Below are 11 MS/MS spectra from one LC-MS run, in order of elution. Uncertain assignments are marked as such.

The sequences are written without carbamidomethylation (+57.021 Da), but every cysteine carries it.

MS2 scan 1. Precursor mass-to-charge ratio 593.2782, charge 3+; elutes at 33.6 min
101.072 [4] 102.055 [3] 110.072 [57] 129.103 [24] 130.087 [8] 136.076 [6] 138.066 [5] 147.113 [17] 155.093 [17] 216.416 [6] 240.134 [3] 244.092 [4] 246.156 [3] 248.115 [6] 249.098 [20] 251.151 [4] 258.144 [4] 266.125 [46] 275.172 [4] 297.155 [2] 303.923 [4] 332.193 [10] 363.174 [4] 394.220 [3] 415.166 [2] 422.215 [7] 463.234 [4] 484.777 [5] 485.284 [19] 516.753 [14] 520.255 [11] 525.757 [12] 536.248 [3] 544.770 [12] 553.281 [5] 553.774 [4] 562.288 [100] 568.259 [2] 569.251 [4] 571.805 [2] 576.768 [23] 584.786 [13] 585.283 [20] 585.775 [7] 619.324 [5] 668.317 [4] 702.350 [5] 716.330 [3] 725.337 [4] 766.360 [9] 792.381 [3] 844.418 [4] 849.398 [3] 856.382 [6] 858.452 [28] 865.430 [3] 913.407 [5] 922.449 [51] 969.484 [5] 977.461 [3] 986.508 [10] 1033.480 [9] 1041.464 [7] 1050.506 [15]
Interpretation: not identified

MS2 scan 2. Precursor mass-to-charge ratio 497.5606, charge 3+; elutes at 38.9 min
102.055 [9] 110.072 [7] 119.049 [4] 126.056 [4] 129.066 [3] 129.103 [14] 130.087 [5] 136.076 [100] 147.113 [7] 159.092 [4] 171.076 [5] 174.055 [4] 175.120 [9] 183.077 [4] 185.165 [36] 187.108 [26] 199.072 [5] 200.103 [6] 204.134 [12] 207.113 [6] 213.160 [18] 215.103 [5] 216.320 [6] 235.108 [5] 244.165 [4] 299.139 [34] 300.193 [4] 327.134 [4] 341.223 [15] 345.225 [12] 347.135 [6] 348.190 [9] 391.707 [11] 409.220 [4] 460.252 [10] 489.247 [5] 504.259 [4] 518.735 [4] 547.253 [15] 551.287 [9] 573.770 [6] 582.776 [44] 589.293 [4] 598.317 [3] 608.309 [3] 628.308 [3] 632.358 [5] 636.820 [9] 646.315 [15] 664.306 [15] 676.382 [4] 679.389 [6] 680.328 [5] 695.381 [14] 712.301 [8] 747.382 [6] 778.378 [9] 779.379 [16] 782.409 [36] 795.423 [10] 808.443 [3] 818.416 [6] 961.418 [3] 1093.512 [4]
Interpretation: YYAGW(+31.99)ADKYHGK (confidence 90%)
From protein: Aldehyde dehydrogenase, mitochondrial (Aldh2, P47738)
Labelled peaks: 147.113 = y1; 204.134 = y2; 504.259 = y4; 632.358 = y5; 747.382 = y6; 818.416 = y7; 1093.512 = y9; 547.253 = y9(2+); 582.776 = y10(2+); 664.306 = y11(2+); 327.134 = b2; 129.103 = y1-H2O; 130.087 = y1-NH3; 187.108 = y2-NH3; 573.770 = y10-H2O(2+); 299.139 = a2; 129.066 = internal AG; 207.113 = internal YA-CO; 235.108 = internal YA; 347.135 = internal AGW(+31.99); 110.072 = Imm-H; 136.076 = Imm-Y; 159.092 = Imm-W

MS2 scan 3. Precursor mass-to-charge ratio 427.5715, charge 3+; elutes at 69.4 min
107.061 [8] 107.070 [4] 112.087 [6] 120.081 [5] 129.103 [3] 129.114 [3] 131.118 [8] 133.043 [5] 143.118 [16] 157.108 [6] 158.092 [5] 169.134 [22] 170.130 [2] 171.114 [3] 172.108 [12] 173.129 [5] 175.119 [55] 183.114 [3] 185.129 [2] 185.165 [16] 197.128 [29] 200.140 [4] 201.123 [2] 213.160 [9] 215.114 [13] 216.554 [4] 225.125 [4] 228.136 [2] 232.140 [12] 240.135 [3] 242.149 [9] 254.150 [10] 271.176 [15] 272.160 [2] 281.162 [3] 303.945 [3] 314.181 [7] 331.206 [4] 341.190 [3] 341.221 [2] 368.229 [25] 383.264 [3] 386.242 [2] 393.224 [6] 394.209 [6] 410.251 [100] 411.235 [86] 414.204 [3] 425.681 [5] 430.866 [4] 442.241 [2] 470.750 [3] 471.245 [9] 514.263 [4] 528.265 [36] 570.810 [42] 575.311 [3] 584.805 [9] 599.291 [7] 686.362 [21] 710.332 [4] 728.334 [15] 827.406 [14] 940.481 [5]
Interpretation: IQVLVEAD(-18.01)HFK (confidence 30%); else none of these (confidence 70%)
Labelled peaks: 528.265 = y4; 599.291 = y5; 728.334 = y6; 827.406 = y7; 414.204 = y7(2+); 940.481 = y8; 470.750 = y8(2+); 242.149 = b2; 341.221 = b3; 129.103 = y1-H2O; 710.332 = y6-H2O; 575.311 = y10-H2O(2+); 225.125 = b2-NH3; 120.081 = Imm-F

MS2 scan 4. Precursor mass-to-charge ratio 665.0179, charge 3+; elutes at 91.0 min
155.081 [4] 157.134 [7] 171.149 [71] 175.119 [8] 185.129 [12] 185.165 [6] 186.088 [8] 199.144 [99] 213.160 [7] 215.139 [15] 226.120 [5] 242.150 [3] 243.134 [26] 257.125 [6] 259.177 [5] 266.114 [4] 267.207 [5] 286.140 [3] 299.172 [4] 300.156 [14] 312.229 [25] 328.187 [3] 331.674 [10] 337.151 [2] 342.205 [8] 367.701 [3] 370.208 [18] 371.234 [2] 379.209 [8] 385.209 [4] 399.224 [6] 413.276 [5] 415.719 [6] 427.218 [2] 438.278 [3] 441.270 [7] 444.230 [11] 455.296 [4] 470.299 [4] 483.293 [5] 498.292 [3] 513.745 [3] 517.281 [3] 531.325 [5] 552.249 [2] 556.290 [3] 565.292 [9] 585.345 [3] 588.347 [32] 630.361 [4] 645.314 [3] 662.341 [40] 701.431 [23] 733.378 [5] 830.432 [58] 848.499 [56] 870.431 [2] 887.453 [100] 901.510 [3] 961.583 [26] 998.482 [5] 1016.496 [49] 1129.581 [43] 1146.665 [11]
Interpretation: no peptide assigned

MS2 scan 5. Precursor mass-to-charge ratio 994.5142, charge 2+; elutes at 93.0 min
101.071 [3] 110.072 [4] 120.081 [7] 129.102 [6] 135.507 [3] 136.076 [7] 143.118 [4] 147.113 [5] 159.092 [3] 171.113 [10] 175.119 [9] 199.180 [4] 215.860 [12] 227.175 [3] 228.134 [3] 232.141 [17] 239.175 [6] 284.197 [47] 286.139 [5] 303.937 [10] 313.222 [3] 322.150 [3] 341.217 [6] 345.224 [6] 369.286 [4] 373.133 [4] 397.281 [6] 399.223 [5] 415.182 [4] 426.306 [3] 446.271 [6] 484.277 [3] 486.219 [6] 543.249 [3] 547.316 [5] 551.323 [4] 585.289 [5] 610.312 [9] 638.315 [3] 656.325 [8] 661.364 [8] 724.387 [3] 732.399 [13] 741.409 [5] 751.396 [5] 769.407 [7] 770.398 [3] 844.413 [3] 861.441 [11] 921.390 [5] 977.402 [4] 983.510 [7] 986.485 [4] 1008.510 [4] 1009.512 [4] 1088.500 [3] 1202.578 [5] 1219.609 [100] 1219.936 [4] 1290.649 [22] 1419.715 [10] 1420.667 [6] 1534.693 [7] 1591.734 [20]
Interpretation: GLLLGDEAPNFEANTTIGR (confidence 99%)
From protein: Peroxiredoxin-6 (Prdx6, O08709)
Labelled peaks: 175.119 = y1; 232.141 = y2; 345.224 = y3; 446.271 = y4; 547.316 = y5; 661.364 = y6; 732.399 = y7; 861.441 = y8; 1008.510 = y9; 1219.609 = y11; 610.312 = y11(2+); 1290.649 = y12; 1591.734 = y15; 171.113 = b2; 284.197 = b3; 397.281 = b4; 769.407 = b8; 844.413 = y8-NH3; 1202.578 = y11-NH3; 551.323 = b6-H2O; 751.396 = b8-H2O; 143.118 = a2; 369.286 = a4; 741.409 = a8; 199.180 = internal LL-CO; 227.175 = internal LL; 286.139 = internal LGD; 373.133 = internal GDEA; 399.223 = internal LLGD; 415.182 = internal LGDE; 120.081 = Imm-F; 1009.512 = y9 isotope

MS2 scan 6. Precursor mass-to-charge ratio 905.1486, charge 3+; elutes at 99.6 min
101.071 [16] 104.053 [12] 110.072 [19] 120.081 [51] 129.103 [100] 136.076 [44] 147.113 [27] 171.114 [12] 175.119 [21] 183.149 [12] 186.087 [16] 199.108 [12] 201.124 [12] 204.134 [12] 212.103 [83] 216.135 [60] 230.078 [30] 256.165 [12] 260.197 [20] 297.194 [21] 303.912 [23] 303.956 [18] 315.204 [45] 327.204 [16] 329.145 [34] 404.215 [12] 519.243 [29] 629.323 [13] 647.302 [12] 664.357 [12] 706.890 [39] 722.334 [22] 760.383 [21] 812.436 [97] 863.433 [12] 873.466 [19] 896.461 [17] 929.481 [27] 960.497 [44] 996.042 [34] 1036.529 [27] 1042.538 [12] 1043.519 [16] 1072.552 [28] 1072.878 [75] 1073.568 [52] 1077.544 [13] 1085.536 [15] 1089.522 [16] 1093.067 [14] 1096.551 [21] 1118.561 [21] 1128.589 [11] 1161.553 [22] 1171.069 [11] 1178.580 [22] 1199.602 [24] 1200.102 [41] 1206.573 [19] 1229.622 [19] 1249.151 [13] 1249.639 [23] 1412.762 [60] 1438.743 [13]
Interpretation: SKVYEDPALSAIFLHNNYNYILK via the M+1 peak (confidence 80%); else none of these (confidence 20%)
Labelled peaks: 147.113 = y1; 260.197 = y2; 1178.580 = y9; 1438.743 = y11; 996.042 = y17(2+); 1199.602 = y20(2+); 1249.151 = y21(2+); 216.135 = b2; 315.204 = b3; 722.334 = b6; 129.103 = y1-H2O; 1161.553 = y9-NH3; 199.108 = b2-NH3; 297.194 = b3-H2O; 629.323 = b12-NH3(2+); 110.072 = Imm-H; 120.081 = Imm-F; 136.076 = Imm-Y; 1200.102 = y20(2+) isotope

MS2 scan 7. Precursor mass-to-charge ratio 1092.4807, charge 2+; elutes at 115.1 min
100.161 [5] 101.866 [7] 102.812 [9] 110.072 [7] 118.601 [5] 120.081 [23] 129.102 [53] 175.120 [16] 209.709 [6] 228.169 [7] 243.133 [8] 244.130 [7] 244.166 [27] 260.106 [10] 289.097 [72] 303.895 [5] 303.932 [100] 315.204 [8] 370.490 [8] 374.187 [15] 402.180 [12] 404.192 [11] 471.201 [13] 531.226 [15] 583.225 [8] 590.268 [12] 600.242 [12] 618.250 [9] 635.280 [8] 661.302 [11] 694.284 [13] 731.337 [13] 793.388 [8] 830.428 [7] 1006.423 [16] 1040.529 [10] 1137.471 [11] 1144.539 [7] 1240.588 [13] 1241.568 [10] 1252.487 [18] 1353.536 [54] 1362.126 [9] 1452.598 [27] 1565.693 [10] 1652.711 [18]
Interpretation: CGALESLVTDMSEEAWNDR via the M+1 peak (confidence 99%)
From protein: Leucine-rich repeat-containing protein 1 (Lrrc1, Q80VQ1)
Labelled peaks: 175.120 = y1; 404.192 = y3; 590.268 = y4; 661.302 = y5; 1006.423 = y8; 1137.471 = y9; 1252.487 = y10; 1353.536 = y11; 1452.598 = y12; 1565.693 = y13; 1652.711 = y14; 289.097 = b3; 402.180 = b4; 531.226 = b5; 618.250 = b6; 731.337 = b7; 600.242 = b6-H2O; 374.187 = a4; 243.133 = internal LE

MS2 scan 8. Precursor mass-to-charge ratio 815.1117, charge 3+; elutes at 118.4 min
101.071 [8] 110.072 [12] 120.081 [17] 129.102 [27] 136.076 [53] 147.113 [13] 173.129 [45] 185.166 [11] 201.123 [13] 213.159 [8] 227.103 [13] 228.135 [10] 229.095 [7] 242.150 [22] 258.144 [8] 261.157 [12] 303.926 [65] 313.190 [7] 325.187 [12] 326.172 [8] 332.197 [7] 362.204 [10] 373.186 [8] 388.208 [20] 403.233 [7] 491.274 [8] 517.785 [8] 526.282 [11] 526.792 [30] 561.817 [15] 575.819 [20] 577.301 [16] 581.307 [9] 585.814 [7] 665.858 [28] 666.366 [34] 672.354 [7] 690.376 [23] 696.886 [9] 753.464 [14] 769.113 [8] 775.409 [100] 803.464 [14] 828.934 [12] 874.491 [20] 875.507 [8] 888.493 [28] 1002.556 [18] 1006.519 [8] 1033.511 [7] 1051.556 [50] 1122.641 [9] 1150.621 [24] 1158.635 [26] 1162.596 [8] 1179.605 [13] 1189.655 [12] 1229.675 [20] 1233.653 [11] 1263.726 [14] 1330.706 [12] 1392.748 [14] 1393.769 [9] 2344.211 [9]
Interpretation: ENPGRVLIDGVLQYLPFQAAGGK via the M+1 peak (confidence 90%)
From protein: Mucin-2 (Fcgbp, E9Q9C6)
Labelled peaks: 147.113 = y1; 261.157 = y3; 332.197 = y4; 403.233 = y5; 775.409 = y8; 388.208 = y8(2+); 888.493 = y9; 1179.605 = y11; 1051.556 = b10; 526.282 = b10(2+); 1150.621 = b11; 575.819 = b11(2+); 1263.726 = b12; 129.102 = y1-H2O; 1162.596 = y11-NH3; 373.186 = internal PFQ; 101.071 = Imm-Q; 120.081 = Imm-F; 136.076 = Imm-Y

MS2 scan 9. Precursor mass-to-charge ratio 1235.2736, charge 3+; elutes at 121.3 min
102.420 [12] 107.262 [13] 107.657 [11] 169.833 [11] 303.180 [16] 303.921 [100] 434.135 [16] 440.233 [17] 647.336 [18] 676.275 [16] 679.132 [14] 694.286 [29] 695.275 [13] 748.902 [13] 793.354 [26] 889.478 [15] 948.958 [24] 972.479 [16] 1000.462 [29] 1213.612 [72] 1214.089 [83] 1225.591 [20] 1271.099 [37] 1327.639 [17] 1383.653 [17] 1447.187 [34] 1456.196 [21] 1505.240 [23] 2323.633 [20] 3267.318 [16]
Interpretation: ACSDFLVQQLDPSNAIGIANFAEQIGCTELHQR via the M+1 peak (confidence 85%); else none of these (confidence 15%)
From protein: Kelch-like ECH-associated protein 1 (Keap1, Q9Z2X8)
Labelled peaks: 303.180 = y2; 440.233 = y3; 1000.462 = y8; 972.479 = y17(2+); 1213.612 = y22(2+); 1271.099 = y23(2+); 1327.639 = y24(2+); 1505.240 = y27(2+); 434.135 = b4; 694.286 = b6; 793.354 = b7; 1447.187 = y26-NH3(2+); 676.275 = b6-H2O

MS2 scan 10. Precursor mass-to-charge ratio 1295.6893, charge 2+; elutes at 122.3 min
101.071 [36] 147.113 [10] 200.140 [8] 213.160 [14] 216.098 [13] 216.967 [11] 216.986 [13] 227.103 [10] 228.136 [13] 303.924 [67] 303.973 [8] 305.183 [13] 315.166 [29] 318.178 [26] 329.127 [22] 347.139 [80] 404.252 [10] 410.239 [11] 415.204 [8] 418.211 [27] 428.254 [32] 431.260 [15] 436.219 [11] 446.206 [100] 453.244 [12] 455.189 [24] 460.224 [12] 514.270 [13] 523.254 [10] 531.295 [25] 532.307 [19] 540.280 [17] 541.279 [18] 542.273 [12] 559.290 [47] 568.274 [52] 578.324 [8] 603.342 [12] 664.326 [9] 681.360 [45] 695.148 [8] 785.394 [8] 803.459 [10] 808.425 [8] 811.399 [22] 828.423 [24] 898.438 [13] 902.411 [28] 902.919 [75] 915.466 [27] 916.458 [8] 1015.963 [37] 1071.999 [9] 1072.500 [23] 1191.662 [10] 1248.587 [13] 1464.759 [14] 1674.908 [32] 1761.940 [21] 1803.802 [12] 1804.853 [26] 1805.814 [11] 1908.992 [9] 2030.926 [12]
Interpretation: DPAGNILFSPICLSTSLSLAQVGTK via the M+1 peak (confidence 99%)
From protein: Serpin B5 (Serpinb5, P70124)
Labelled peaks: 147.113 = y1; 305.183 = y3; 404.252 = y4; 532.307 = y5; 603.342 = y6; 803.459 = y8; 1191.662 = y12; 1464.759 = y14; 1674.908 = y16; 1761.940 = y17; 1908.992 = y18; 455.189 = b5; 568.274 = b6; 681.360 = b7; 828.423 = b8; 915.466 = b9; 664.326 = b7-NH3; 811.399 = b8-NH3; 898.438 = b9-NH3; 540.280 = a6; 453.244 = internal PAGNI; 101.071 = Imm-Q; 541.279 = a6 isotope

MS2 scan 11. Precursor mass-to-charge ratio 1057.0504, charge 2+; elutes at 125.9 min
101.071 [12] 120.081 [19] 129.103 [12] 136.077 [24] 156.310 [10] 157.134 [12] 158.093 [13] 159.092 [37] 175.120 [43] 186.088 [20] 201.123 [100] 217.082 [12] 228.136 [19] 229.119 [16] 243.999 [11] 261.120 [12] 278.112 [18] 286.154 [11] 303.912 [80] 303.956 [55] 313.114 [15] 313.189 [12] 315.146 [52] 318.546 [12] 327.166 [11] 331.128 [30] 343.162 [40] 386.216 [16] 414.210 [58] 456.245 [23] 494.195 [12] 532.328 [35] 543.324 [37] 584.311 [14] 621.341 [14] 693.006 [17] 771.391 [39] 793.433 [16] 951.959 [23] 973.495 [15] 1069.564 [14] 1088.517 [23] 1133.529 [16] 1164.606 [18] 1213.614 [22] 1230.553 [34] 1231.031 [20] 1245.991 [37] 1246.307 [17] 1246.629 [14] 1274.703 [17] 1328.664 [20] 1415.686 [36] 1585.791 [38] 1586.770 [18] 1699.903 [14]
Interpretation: GAWVLGLSDGSYLFNPIFR via the M+1 peak (confidence 99%)
From protein: Tripartite motif-containing 12C (Trim12c, D3Z3L3)
Labelled peaks: 175.120 = y1; 532.328 = y4; 793.433 = y6; 1069.564 = y8; 1213.614 = y10; 1328.664 = y11; 1415.686 = y12; 1585.791 = y14; 315.146 = b3; 414.210 = b4; 584.311 = b6; 158.093 = y1-NH3; 101.071 = a2; 386.216 = a4; 120.081 = Imm-F; 136.077 = Imm-Y; 159.092 = Imm-W

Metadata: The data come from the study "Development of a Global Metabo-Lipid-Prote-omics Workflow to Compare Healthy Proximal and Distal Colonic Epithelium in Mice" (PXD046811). The sample is from Mus musculus. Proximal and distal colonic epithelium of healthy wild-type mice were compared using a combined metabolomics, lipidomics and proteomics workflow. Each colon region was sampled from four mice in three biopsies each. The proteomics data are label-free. Sample details: genotype: wild type; health: healthy. Proteolysis was carried out with trypsin. How were the spectra acquired? On Q Exactive HF-X, using HCD.